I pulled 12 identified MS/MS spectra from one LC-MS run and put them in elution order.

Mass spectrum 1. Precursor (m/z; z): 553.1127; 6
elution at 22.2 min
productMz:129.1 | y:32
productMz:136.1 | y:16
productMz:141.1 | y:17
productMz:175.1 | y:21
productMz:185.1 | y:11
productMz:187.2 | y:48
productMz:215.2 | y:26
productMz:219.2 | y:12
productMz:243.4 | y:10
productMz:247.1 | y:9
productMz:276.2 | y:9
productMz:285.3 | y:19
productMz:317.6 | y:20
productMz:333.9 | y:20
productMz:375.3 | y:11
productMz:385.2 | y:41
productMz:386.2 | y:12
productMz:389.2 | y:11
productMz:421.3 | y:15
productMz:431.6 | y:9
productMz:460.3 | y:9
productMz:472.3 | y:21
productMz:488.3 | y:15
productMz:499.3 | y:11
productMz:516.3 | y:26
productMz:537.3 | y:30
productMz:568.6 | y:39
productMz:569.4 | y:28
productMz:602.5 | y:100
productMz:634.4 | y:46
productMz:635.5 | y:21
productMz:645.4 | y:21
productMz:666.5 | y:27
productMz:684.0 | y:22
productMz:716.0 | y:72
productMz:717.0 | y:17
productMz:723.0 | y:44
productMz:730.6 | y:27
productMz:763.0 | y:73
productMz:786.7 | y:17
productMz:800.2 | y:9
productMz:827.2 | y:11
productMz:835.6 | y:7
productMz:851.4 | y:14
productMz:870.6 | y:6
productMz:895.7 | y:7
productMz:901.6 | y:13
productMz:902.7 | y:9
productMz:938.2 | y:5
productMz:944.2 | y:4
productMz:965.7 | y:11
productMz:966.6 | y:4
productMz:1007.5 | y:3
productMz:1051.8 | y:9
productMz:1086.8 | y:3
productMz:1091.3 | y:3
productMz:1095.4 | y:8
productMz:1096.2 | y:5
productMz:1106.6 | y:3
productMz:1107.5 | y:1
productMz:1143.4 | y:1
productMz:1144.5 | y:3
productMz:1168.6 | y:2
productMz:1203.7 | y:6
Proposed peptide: VFQPPPPPPAPSGDGATEKERGPGGQQPPQHR, 99%
Molecular formula: C145H221N45O45
Calculated monoisotopic mass: 3312.6388 Da
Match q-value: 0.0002
Peak annotations: y1 (175.1), a2 (219.2), b2 (247.1), b5²⁺ (285.3), y5²⁺ (317.6), b3 (375.3), b4 (472.3), y4 (537.3), y5 (634.4), y5+i (635.5), b6 (666.5), y21³⁺ (730.6), y22³⁺ (763.0), y23³⁺ or y14²⁺ (786.7), y16²⁺ (901.6), y18²⁺ (965.7), y20²⁺ (1051.8), y21²⁺ (1095.4), b25-H2O²⁺ (1203.7)

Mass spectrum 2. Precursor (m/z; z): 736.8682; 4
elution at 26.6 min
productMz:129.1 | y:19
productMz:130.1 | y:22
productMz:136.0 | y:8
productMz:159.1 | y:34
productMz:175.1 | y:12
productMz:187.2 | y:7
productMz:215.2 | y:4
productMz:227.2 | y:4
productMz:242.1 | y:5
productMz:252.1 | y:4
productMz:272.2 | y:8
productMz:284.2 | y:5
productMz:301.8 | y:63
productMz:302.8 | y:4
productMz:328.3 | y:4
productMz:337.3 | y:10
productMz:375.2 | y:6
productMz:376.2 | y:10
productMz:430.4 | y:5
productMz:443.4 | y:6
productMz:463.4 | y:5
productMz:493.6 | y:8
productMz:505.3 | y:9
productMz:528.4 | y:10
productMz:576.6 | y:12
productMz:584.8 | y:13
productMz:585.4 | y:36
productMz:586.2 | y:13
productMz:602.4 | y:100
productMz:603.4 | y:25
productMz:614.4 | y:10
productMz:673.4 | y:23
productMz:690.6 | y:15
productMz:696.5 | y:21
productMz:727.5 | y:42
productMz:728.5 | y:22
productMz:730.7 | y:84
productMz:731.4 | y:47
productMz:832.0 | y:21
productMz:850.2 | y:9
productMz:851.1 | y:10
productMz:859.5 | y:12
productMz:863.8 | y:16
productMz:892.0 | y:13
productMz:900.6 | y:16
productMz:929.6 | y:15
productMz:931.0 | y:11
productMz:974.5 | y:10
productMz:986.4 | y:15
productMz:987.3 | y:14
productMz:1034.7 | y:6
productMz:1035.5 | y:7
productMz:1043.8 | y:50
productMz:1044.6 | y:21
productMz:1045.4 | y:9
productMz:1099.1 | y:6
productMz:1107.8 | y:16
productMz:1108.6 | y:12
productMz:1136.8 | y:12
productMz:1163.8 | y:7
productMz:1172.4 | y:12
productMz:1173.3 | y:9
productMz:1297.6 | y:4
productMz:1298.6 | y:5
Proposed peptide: WNKVHELKEHNGQVTGIDWAPESNR, 99%
Molecular formula: C129H194N40O40
Calculated monoisotopic mass: 2943.4376 Da
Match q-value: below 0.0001
Peak annotations: imm W (159.1), y1 (175.1), b3²⁺ (215.2), y2-NH3 (272.2), b2-NH3 (284.2), y5²⁺ (301.8), y6²⁺ (337.3), y3 (376.2), y7²⁺ (430.4), y4 (505.3), b4 (528.4), y5 (602.4), y5+i (603.4), y6 (673.4), y7 (859.5), b15-H2O²⁺ (892.0), b16²⁺ (929.6), y8 (974.5), b17²⁺ (986.4), b18-H2O²⁺ (1034.7), b8 (1035.5), b18²⁺ (1043.8), b19²⁺ (1136.8), b20²⁺ (1172.4)

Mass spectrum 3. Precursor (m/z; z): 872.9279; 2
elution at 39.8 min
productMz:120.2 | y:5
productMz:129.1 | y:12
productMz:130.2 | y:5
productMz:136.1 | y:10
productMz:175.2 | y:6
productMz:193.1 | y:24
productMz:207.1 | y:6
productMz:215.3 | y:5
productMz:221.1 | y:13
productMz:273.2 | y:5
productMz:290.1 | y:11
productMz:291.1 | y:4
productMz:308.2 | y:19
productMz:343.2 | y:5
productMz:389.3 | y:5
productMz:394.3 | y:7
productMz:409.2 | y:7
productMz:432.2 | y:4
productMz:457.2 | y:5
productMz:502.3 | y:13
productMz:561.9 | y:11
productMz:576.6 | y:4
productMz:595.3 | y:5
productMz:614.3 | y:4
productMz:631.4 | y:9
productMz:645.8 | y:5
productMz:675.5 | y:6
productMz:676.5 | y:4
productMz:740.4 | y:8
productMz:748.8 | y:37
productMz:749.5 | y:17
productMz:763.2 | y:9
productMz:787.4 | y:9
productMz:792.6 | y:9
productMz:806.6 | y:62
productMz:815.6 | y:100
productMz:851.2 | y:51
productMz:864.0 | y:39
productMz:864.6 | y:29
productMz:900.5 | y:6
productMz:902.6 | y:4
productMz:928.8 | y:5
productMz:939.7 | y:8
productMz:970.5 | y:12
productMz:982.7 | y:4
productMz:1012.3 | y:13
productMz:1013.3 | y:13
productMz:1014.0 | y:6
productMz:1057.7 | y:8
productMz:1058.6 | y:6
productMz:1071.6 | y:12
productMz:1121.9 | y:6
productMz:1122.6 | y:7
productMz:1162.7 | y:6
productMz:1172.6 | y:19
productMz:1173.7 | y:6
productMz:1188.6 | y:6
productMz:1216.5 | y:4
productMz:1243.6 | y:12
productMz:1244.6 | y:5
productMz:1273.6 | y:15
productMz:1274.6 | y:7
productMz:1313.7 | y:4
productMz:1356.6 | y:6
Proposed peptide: GYSFTTTAEREIVRD, 99%
Molecular formula: C75H117N21O27
Calculated monoisotopic mass: 1743.8428 Da
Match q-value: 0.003
Peak annotations: imm Y (136.1), a2 (193.1), b2 (221.1), y2 or b3-H2O (290.1), b3 (308.2), y3 (389.3), y4 (502.3), y10²⁺ (595.3), y5-NH3 (614.3), y5 (631.4), y11²⁺ (645.8), b7-H2O (740.4), y13²⁺ (763.2), y6 (787.4), b14²⁺ (806.6), p-H2O²⁺ (864.0), y8-NH3 (970.5), y9-NH3 (1071.6), y10-NH3 (1172.6), y10-NH3+i (1173.7), b11 (1243.6), b11+i (1244.6), y11-NH3 (1273.6), y11-NH3+i (1274.6), b12 (1356.6)

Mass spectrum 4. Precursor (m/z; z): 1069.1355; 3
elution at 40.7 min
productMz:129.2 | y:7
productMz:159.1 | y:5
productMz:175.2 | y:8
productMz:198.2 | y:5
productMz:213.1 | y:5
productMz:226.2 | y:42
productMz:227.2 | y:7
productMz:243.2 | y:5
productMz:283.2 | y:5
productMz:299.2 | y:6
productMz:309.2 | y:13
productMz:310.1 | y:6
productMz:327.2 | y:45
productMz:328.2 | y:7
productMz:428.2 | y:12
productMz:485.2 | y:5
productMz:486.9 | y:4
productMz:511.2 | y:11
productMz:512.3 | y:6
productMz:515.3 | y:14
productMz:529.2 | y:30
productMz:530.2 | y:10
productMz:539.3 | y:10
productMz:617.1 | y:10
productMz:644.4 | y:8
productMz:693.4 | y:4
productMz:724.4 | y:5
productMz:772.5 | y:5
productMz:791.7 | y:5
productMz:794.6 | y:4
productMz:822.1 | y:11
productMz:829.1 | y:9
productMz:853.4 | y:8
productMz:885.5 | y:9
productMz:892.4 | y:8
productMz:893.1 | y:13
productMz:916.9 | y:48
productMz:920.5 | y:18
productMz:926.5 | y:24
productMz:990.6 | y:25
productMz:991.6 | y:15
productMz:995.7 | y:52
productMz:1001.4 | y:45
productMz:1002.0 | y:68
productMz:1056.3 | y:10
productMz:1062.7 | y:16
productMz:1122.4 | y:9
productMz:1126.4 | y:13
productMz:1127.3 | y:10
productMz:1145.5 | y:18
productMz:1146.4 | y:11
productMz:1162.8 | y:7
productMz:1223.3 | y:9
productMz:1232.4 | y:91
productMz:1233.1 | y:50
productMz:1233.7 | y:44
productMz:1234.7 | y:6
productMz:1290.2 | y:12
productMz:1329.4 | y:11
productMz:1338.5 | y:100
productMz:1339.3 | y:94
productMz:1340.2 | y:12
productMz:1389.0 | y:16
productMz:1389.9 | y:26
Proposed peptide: SDPQTPDPDCSDSICSHSTPYSLKEPVSGR, 90%
Molecular formula: C132H205N37O52S2
Calculated monoisotopic mass: 3204.3976 Da
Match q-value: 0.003
Peak annotations: y1 (175.2), b4 (428.2), y9²⁺ (486.9), b5-H2O (511.2), y5 (515.3), b5 (529.2), b5+i (530.2), y11²⁺ (617.1), y6 (644.4), b7-NH3 (724.4), y8 (885.5), y25³⁺ or b17²⁺ (893.1), y28³⁺ (1002.0), b10 (1056.3), b11-NH3 (1126.4), y23²⁺ (1233.1), y26²⁺ (1389.9)

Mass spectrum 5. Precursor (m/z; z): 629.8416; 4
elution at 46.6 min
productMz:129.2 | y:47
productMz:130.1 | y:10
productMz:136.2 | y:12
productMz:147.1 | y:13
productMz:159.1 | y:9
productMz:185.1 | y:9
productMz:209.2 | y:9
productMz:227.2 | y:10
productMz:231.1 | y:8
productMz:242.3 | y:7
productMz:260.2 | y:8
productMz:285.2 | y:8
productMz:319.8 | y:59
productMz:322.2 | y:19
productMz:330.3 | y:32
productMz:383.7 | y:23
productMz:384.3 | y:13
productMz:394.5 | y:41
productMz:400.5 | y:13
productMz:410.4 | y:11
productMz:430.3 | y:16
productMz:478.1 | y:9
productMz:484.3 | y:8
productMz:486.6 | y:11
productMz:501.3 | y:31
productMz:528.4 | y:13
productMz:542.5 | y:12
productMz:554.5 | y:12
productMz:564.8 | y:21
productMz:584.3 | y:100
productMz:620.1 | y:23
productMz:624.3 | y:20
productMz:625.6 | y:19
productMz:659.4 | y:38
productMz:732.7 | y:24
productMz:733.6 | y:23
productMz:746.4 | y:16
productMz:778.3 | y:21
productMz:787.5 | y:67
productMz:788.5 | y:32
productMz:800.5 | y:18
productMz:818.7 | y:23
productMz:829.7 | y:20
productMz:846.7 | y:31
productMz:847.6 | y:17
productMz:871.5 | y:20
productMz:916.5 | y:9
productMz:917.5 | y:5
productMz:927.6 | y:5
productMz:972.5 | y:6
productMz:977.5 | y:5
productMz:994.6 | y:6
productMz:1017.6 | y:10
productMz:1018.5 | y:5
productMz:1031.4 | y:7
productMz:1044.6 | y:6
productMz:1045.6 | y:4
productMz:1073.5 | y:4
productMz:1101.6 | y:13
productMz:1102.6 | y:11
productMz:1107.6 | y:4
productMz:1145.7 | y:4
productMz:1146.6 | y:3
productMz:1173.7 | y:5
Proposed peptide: IAHFDLKPENIMLLDKHAASPR, 99%
Molecular formula: C113H182N32O31S
Calculated monoisotopic mass: 2515.3369 Da
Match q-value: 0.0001
Peak annotations: b2 (185.1), y6²⁺ (319.8), b3 (322.2), y4 (430.3), y5-NH3 (484.3), y5 (501.3), y10²⁺ (554.5), y15³⁺ (564.8), b5 (584.3), y11²⁺ (620.1), p-H2O⁴⁺ (625.6), y19³⁺ (732.7), y20³⁺ (778.3), b14²⁺ (818.7), y15²⁺ (846.7), y9-NH3 (977.5), y9 (994.6), y10 (1107.6)

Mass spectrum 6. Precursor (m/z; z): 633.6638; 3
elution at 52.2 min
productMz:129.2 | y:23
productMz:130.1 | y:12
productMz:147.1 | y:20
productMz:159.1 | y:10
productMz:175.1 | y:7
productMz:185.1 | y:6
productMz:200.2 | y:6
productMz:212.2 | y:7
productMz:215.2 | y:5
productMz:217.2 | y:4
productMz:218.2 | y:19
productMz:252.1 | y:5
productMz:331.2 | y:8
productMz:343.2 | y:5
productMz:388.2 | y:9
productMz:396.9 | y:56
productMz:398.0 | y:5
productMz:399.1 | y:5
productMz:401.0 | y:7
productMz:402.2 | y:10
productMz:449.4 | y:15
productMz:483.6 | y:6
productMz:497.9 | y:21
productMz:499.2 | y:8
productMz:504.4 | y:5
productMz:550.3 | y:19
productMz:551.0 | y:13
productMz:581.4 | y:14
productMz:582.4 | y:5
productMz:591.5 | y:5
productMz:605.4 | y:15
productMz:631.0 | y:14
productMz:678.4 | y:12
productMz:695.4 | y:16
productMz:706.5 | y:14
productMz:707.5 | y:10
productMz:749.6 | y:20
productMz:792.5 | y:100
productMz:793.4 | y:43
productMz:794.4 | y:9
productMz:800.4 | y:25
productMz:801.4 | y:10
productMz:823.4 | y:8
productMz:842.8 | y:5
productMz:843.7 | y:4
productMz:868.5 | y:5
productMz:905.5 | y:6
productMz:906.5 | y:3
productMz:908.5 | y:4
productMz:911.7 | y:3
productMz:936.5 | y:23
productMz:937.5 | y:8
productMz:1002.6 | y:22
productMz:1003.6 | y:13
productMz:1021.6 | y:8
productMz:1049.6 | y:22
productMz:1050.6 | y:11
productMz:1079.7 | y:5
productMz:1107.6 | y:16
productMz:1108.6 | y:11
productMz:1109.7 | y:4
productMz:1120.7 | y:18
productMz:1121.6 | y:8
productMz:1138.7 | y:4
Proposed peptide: SKDAPPFGPPIPNGTTFR, 99%
Molecular formula: C87H131N23O25
Calculated monoisotopic mass: 1897.9686 Da
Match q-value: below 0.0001
Peak annotations: y1 (175.1), y3²⁺ (212.2), b3 (331.2), y7²⁺ (396.9), b8²⁺ (401.0), b4 (402.2), b9²⁺ (449.4), b10²⁺ (497.9), b5 (499.2), y10²⁺ (550.3), y5 (581.4), y5+i (582.4), y6-NH3 (678.4), y6 (695.4), y14²⁺ (749.6), y7 (792.5), y7+i (793.4), b8 (800.4), b8+i (801.4), y16²⁺ (842.8), y8 (905.5), y9 (1002.6), y9+i (1003.6), b11 (1107.6), b11+i (1108.6), y11-H2O (1138.7)

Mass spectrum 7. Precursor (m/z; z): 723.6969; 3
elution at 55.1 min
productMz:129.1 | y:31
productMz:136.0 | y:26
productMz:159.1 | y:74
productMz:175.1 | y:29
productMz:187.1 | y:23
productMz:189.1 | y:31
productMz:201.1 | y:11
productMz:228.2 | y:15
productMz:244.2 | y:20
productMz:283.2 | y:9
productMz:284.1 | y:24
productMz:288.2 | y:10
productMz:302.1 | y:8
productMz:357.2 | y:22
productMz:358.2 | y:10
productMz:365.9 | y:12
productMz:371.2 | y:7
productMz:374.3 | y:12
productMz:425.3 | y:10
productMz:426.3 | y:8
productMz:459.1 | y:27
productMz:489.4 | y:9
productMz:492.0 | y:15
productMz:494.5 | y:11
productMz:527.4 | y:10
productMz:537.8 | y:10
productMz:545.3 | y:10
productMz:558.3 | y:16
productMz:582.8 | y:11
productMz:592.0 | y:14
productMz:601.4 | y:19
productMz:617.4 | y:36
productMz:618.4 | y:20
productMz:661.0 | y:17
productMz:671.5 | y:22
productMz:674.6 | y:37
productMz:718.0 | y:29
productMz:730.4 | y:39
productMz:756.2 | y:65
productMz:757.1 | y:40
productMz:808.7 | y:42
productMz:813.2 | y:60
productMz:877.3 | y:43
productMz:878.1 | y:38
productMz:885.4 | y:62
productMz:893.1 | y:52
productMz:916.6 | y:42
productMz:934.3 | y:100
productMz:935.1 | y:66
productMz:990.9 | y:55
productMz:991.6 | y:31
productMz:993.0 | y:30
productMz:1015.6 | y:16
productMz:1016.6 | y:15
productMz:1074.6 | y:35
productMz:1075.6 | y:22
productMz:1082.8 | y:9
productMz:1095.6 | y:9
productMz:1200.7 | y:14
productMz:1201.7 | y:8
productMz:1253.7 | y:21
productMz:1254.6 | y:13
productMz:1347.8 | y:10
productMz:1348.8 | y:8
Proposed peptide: YYRESADPLSAWLQDAKR, 99%
Molecular formula: C97H145N27O30
Calculated monoisotopic mass: 2168.0651 Da
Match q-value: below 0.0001
Peak annotations: imm Y (136.0), imm W (159.1), y1 (175.1), y3-NH3 (357.2), y6²⁺ (365.9), y3 (374.3), y4 (489.4), b8²⁺ (492.0), y8²⁺ (494.5), y9²⁺ (537.8), b10-H2O²⁺ (582.8), b10²⁺ (592.0), y5 (617.4), p-H2O³⁺ (718.0), y6 (730.4), b7 (885.4), y7 (916.6), b16²⁺ (934.3), y9 (1074.6), y9+i (1075.6), b9 (1095.6), b11 (1253.7), b11+i (1254.6)

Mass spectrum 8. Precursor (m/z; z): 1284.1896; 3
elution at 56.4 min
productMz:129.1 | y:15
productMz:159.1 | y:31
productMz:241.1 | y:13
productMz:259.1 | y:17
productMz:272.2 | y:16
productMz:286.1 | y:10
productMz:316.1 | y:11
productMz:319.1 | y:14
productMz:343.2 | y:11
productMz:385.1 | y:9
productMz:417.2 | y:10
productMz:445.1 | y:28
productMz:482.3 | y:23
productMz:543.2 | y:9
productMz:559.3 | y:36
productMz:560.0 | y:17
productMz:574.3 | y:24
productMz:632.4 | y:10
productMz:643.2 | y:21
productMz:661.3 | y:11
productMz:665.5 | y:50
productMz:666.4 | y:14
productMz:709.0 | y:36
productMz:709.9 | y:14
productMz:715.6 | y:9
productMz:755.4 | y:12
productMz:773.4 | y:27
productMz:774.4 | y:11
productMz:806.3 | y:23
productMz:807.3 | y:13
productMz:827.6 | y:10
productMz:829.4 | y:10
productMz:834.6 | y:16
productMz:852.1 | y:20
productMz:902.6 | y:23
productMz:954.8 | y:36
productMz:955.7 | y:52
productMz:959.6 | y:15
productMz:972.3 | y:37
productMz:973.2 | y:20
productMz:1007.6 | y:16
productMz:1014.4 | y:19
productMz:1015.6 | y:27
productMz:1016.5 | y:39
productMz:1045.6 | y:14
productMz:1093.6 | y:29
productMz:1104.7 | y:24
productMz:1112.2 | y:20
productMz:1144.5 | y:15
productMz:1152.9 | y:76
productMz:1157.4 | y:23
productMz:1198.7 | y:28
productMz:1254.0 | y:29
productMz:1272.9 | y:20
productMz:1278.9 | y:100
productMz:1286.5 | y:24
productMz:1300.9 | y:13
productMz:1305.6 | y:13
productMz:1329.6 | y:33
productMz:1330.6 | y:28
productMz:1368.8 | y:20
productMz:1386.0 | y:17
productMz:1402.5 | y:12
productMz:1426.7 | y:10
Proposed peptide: (+42.01)-SEWESYYKTEGEEEEEEEESPDTGGEYKYSGR, 99%
Molecular formula: C164H228N38O70
Calculated monoisotopic mass: 3849.5449 Da
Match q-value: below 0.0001
Peak annotations: imm W (159.1), b2-H2O (241.1), b2 (259.1), y3 (319.1), a3 (417.2), b3 (445.1), y4 (482.3), y10²⁺ (559.3), b4 (574.3), b5-H2O (643.2), b5 (661.3), y12²⁺ (665.5), y13²⁺ (709.0), y6-H2O (755.4), y6 (773.4), y6+i (774.4), b6-H2O (806.3), b6-H2O+i (807.3), y16²⁺ (902.6), y25³⁺ (955.7), y8 (959.6), b16-H2O²⁺ (1015.6), y9 (1016.5), b18-H2O²⁺ (1144.5), y22²⁺ (1254.0), y12 (1329.6), y12+i (1330.6), y24²⁺ (1368.8)

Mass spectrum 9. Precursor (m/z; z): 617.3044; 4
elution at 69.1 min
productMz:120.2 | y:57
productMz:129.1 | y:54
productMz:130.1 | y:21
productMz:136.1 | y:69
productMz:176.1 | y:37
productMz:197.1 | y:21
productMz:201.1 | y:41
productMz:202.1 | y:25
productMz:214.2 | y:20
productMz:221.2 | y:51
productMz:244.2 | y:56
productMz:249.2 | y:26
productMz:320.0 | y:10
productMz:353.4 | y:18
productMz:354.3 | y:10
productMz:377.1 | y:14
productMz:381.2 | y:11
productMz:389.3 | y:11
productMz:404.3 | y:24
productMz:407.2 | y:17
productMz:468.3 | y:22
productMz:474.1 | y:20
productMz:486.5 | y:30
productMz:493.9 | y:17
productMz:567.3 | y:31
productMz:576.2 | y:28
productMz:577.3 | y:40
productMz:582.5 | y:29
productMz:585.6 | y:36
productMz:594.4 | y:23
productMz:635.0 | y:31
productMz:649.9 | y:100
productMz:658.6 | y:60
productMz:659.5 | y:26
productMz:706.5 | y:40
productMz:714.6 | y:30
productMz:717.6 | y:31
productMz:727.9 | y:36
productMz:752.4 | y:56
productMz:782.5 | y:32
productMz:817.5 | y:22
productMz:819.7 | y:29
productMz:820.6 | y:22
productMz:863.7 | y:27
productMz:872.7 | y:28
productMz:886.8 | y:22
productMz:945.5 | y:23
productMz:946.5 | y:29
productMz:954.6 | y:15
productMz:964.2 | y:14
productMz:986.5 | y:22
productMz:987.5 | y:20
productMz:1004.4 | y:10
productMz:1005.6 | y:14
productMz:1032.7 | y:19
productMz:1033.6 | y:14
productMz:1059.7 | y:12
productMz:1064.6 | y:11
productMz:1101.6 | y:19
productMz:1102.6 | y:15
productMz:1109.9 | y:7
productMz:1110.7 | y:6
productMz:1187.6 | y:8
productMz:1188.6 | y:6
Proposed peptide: FTCDVETLKQSIDSFGQVSHPK, 90%
Molecular formula: C108H168N28O36S
Calculated monoisotopic mass: 2465.1897 Da
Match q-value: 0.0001
Peak annotations: imm F (120.2), y1-H2O (129.1), a2 (221.2), y2 (244.2), b2 (249.2), y3 (381.2), y4 (468.3), y9²⁺ (493.9), y5 (567.3), y7 (752.4), y16²⁺ or b16²⁺ (886.8), y9 (986.5), y10 (1101.6), y10+i (1102.6), y20²⁺ (1109.9)

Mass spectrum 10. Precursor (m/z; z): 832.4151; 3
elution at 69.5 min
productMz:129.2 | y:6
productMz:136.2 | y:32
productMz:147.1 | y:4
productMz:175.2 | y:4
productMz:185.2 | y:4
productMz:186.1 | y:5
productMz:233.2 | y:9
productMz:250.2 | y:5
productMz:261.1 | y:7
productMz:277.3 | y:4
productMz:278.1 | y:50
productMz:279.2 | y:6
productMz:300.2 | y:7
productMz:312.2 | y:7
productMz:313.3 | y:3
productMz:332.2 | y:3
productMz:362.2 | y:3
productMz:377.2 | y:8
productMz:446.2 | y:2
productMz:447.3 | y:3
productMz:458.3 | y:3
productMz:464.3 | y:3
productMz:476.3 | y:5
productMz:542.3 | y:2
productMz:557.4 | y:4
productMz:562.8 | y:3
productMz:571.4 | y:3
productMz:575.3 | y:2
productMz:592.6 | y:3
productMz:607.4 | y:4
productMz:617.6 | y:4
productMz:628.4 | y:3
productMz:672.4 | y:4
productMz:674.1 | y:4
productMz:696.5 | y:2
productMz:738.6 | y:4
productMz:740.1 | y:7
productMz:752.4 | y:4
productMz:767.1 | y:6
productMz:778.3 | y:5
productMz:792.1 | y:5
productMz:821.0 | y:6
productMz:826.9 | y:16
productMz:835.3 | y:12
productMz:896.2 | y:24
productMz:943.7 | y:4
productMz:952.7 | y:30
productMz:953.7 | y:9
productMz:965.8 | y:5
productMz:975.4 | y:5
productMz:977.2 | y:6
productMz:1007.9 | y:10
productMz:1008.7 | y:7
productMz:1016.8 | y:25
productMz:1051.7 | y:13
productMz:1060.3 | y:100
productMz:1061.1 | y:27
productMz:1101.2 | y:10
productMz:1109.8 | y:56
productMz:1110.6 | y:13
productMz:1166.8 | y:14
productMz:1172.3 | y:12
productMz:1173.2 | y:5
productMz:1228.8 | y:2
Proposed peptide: YNVSQLEEWLRDKNLMNSGAK, 99%
Molecular formula: C108H171N31O35S
Calculated monoisotopic mass: 2494.2275 Da
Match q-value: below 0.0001
Peak annotations: imm Y (136.2), y1 (147.1), a2 (250.2), b2-NH3 (261.1), b2 (278.1), y4 (362.2), b3 (377.2), b4-H2O (446.2), b4-NH3 (447.3), y5-H2O (458.3), b4 (464.3), y5 (476.3), y6 (607.4), y11²⁺ (617.6), y13²⁺ (767.1), y15²⁺ (896.2), y16²⁺ (952.7), y17-H2O²⁺ or y17-NH3²⁺ (1007.9), y17²⁺ (1016.8), y18²⁺ (1060.3), y19²⁺ (1109.8), y20²⁺ (1166.8)

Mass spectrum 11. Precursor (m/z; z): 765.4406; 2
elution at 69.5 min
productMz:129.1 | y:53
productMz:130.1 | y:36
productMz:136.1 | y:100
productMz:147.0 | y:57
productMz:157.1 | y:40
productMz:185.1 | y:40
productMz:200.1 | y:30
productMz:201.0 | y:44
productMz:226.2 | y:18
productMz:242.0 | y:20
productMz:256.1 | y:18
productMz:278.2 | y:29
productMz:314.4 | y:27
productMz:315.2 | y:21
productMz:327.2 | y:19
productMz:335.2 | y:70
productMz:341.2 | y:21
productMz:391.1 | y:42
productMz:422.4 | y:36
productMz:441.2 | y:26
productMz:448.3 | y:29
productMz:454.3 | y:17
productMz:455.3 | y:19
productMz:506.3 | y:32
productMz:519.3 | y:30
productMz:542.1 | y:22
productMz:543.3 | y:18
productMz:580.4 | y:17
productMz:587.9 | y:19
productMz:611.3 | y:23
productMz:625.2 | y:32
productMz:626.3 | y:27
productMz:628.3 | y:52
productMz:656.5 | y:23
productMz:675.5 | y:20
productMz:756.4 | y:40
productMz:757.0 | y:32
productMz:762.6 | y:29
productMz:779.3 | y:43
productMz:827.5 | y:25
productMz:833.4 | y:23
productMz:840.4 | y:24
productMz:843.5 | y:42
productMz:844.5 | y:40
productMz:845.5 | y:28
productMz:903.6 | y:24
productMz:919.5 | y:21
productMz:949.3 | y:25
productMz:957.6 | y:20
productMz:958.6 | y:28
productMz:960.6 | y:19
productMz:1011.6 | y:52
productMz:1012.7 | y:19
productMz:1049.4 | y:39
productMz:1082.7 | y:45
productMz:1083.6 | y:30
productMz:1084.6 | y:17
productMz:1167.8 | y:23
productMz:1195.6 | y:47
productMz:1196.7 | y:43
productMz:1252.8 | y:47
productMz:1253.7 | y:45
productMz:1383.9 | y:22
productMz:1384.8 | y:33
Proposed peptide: LSVLRAELEALGMK, 90%
Molecular formula: C67H120N18O20S
Calculated monoisotopic mass: 1528.8647 Da
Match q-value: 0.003
Peak annotations: y1-H2O (129.1), y1 (147.0), b2 (201.0), y2 (278.2), y3 (335.2), y4 (448.3), b9²⁺ (506.3), y5 (519.3), y12-H2O²⁺ (656.5), p-H2O²⁺ (756.4), b9 (1011.6), b9+i (1012.7), b10 (1082.7), b10+i (1083.6), b11 (1195.6), b11+i (1196.7), b12 (1252.8), b12+i (1253.7), b13 (1383.9)

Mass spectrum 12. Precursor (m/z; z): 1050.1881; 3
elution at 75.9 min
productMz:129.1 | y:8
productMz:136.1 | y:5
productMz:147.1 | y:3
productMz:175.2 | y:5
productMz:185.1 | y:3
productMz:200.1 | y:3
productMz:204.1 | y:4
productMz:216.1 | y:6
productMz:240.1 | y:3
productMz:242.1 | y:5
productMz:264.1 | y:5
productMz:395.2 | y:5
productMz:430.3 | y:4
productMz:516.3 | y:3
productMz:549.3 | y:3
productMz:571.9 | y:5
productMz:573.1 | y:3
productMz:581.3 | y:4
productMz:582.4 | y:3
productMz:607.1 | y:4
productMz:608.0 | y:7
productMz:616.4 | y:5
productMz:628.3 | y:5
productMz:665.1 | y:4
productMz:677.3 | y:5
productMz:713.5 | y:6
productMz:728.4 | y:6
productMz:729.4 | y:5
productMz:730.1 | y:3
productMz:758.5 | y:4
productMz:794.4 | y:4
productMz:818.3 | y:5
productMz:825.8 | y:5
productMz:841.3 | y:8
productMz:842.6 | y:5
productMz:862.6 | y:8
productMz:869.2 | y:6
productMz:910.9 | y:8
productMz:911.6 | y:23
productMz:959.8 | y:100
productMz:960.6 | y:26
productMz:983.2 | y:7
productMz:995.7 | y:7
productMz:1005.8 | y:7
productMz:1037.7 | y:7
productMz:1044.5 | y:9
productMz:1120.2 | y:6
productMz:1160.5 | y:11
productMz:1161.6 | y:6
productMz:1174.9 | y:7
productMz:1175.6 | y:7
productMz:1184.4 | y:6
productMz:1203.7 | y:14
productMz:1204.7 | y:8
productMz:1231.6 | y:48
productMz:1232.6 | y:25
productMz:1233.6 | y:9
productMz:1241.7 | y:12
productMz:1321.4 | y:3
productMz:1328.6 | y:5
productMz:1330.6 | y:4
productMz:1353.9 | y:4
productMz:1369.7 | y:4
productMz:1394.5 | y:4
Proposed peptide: TSACPSRDLTQAPPPSGLQGLDDIGYIGYR, 90%
Molecular formula: C136H214N38O46S
Calculated monoisotopic mass: 3147.5295 Da
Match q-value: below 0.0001
Peak annotations: imm Y (136.1), y1 (175.2), b3-H2O (242.1), y3 (395.2), b12²⁺ (616.4), b14²⁺ (713.5), y6 (728.4), b8 (818.3), y7 (841.3), y16²⁺ (862.6), y18²⁺ (959.8), b20²⁺ (983.2), p-H2O³⁺ (1044.5), b11 (1160.5), b11+i (1161.6), a12 (1203.7), b12 (1231.6), b12+i (1232.6), y11 (1241.7), b26²⁺ (1321.4), b13 (1328.6), y12 (1369.7)

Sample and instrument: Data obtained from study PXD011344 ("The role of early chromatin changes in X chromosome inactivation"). Organism(s): Mus musculus. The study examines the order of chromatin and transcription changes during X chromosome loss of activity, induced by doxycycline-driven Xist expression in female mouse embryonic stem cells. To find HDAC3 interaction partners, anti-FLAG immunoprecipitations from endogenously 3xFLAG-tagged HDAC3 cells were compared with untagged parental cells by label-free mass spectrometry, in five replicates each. Sample conditions: strain: TX1072 female embryonic stem cell line or derived clone; material: embryonic stem cell nuclear extract; extract: anti-FLAG immunoprecipitation, on-bead digest. Proteolysis: trypsin. Fragmentation was carried out by HCD, with Orbitrap Fusion as the instrument. Fragment masses are of low resolution, good to about 0.5 m/z.